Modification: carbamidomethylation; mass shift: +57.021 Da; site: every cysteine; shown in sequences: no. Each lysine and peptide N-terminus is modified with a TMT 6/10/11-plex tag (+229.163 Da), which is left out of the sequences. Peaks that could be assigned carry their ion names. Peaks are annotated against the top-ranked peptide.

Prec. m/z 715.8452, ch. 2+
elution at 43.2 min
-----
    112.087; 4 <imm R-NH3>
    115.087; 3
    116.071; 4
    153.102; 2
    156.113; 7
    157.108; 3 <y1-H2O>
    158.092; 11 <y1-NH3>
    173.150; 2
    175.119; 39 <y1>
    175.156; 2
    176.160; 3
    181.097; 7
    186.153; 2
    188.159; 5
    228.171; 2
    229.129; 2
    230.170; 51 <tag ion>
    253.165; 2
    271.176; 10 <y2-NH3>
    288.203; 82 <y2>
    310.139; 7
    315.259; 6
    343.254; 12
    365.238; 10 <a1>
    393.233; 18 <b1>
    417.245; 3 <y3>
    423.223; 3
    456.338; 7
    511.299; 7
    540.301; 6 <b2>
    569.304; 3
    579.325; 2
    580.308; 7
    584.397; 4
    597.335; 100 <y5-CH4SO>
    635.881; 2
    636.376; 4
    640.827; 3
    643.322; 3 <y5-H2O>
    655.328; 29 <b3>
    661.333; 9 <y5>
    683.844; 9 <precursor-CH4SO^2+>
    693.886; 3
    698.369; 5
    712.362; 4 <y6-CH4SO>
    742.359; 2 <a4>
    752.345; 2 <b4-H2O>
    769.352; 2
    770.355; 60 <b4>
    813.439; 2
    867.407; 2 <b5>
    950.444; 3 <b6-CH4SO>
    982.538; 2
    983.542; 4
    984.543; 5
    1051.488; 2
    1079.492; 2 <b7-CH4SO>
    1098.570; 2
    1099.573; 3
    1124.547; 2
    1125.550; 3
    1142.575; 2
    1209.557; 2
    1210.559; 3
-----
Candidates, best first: {"YFDDPM[Oxidation]ELR": 0.99}
Modifications: oxidation on M6; Elemental formula: C61[13C]4H96N13[15N]O20S; Precursor error: +0.6 ppm; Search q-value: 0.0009; Source protein: ADP-ribosylation factor GTPase-activating protein 3 (Arfgap3, Q9D8S3); Residues whose order the peaks leave open: none

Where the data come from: Organism(s): Mus musculus. The peptides result from digestion with trypsin. Precursors were fragmented using HCD; instrument: Q Exactive.